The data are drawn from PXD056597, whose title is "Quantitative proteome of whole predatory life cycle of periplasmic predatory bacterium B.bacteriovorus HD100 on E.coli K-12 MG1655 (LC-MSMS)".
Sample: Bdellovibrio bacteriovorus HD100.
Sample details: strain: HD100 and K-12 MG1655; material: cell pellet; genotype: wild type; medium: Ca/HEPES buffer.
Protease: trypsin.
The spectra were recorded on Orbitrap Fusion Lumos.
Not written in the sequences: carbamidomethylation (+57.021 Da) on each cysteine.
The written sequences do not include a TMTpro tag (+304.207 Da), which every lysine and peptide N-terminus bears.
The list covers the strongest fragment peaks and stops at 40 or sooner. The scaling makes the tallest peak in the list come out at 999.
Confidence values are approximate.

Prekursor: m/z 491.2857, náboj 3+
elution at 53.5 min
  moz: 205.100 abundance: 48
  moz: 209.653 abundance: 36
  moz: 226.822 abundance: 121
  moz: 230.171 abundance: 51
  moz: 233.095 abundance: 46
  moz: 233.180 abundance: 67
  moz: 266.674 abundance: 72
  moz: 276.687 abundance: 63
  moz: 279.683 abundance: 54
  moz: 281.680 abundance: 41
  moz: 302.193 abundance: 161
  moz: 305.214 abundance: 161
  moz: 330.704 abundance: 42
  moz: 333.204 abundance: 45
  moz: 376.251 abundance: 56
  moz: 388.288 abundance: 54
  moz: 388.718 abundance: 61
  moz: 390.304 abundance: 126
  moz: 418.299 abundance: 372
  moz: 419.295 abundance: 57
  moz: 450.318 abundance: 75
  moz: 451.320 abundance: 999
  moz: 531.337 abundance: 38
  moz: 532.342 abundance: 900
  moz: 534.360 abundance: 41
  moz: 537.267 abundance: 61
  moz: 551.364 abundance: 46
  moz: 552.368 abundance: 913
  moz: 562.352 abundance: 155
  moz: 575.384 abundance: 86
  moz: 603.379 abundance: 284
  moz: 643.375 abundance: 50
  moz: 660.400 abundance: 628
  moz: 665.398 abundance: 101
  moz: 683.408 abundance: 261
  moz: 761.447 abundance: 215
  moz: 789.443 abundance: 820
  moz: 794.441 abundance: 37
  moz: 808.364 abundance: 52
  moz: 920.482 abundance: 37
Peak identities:
y1 +K: 451.32
y2 +T: 552.37
y2^2+: 276.69
y3 +M: 683.41
b1 +I: 418.30
b2 +N: 532.34
b3 +A: 603.38
b4 +G: 660.40
b5 +E: 789.44
b6 +M: 920.48
y2-H2O: 534.36
y3-H2O: 665.40
y3-H2O^2+: 333.20
y4-H2O: 794.44
b4-NH3: 643.38
a1: 390.30
a3: 575.38
a5: 761.45
int(MT-CO): 205.10
int(MT): 233.10
intact tag: 305.21
Peptide candidates:
#1 INAGEMTK (prob. 99%)
PTMs: only the fixed ones; Molecular formula: C51[13C]14H112N12[15N]4O19S; Matched intensity: 83%; Cleavages seen: 7 of 7; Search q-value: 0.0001; Residues whose order the peaks leave open: none